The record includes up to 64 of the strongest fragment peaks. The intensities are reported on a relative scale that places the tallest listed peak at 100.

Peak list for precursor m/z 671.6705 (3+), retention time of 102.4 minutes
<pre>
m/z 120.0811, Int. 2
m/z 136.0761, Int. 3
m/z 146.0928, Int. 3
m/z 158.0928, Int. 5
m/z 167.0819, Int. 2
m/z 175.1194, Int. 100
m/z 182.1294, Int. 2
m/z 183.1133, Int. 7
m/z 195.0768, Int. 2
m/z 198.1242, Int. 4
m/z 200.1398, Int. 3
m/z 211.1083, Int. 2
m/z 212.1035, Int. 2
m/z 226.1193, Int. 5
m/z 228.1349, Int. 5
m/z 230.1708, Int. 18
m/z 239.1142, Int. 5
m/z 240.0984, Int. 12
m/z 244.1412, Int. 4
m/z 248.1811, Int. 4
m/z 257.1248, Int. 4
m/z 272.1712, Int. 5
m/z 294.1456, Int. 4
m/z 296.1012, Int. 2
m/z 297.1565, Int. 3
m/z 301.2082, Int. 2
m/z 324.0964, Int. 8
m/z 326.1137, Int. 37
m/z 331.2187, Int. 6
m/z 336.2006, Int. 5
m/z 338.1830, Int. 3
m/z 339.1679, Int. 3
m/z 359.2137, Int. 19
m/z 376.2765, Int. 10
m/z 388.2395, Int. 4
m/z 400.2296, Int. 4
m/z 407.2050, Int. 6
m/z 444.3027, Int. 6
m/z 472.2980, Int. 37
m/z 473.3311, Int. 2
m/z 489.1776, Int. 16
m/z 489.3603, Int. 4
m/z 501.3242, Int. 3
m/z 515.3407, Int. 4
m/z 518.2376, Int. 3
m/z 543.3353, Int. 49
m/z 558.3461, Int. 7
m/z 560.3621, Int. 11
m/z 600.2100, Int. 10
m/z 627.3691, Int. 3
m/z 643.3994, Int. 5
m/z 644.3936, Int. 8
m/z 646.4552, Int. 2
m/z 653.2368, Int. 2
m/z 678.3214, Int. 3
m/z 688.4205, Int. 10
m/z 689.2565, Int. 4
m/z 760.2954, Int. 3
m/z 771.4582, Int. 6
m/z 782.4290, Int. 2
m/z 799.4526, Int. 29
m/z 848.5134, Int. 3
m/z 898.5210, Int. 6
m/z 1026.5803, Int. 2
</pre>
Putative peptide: [TMT6plex]-ELAQQVQQVAAEYC[Trioxidation]R - 90%
Modified residues: a TMT 6/10/11-plex tag on the N-terminus and trioxidation on C14
Molecular formula: C81[13C]4H138N23[15N]O30S
Error: +3.0 ppm
Bonds covered: 11 of 14
Protein: Probable ATP-dependent RNA helicase DDX5 (Ddx5, Q61656)
Protein positions: 178-192
Stretches of unproven order: Q8-V9, A11-E12
Peak annotations: 136.0761 immonium Y, 158.0928 y1-NH3+, 175.1194 y1+, 200.1398 int(QV-CO), 228.1349 int(QV), 230.1708 intact tag, 257.1248 int(QQ), 326.1137 y2+, 331.2187 a1+, 359.2137 b1+, 444.3027 a2+, 472.2980 b2+, 489.1776 y3+, 515.3407 a3+, 543.3353 b3+, 600.2100 y4-H2O+, 689.2565 y5+, 760.2954 y6+, 771.4582 a5+, 782.4290 b5-NH3+, 799.4526 b5+, 898.5210 b6+, 1026.5803 b7+

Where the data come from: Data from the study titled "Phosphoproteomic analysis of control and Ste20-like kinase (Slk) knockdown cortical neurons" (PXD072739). Organism of origin: Mus musculus. The sample: material: cultured cortical neurons; time: 14-15 days in vitro; medium: Basal Medium Eagle with B-27, FBS, glucose, L-glutamine; extract: phosphopeptide enrichment; mixed conditions: control vector (channels 126-128C) and Slk knockdown shRNA (channels 129N-131). Protease for the digest: trypsin. The measurements used Q Exactive as the mass spectrometer and HCD for fragmentation.